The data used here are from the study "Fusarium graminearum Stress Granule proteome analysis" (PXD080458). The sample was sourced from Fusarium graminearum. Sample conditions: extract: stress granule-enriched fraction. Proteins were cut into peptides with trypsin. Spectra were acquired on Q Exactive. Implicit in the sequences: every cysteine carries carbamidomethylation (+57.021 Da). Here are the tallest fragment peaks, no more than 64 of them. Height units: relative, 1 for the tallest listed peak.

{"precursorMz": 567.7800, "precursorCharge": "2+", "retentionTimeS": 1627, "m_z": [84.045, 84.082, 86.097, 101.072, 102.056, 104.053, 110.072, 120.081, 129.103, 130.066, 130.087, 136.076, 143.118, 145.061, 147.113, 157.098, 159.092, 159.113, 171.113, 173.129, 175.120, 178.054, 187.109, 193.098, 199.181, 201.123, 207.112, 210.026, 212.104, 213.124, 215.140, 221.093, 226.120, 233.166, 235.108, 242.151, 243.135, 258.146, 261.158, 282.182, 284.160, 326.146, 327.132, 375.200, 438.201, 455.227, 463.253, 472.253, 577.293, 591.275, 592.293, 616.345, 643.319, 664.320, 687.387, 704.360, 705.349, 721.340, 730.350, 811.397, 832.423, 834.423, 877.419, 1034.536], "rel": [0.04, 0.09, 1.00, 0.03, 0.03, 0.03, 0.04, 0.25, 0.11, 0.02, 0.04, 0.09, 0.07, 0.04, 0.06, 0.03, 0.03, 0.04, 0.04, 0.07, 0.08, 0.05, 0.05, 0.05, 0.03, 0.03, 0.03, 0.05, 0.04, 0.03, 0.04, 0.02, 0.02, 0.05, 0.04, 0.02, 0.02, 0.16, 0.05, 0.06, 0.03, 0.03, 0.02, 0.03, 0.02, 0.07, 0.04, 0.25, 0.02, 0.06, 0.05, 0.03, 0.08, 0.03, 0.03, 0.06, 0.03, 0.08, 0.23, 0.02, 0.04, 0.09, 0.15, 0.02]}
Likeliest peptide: SGLFSGNPNNK
Confidence in the match: 0.99
Lower-ranked matches: n/a
Calculated monoisotopic mass: 1133.5465 Da | Precursor error: -1.0 ppm | Backbone bonds with an ion: 8 of 10 | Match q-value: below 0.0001 | Protein: Uracil catabolism protein 4 (FUG_LOCUS18562, A0A2H3GPB2) | Location: 217-227 | Species: Gibberella zeae | Residues the ladder does not order: S1-G2, G6-N7
What each peak is:
ion	m/z
imm(K-NH3)	84.082
imm(L/I)	86.097
imm(F)	120.081
y1-H2O	129.103
y1-NH3	130.087
int. GL-CO	143.118
b2	145.061
y1	147.113
int. GL	171.113
int. FS-CO	207.112
int. NP	212.104
int. FS	235.108
b3	258.146
y2	261.158
int. NPN	326.146
y3	375.200
y4-NH3	455.227
y4	472.253
y6	643.319
y7	730.350
y8	877.419